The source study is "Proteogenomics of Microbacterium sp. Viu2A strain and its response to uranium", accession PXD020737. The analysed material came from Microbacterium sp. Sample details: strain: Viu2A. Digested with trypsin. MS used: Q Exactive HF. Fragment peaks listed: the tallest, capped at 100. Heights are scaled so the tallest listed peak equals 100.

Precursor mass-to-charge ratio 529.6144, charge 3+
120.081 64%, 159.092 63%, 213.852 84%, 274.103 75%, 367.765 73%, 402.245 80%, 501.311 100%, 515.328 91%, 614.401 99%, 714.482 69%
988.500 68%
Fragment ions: {"y3": 402.245, "y4": 501.311, "y5": 614.401, "internal-SDA": 274.103, "imm(W)": 159.092}
Best hit: LDERSDAWLVVQR - fairly high
Mods: none
Monoisotopic mass: 1585.8213 Da
Share of listed intensity explained: 48%
Cleavages seen: 3 of 12
Precursor neutral mass: 1585.821 Da
Order not shown by the fragments: L1-W8, V11-R13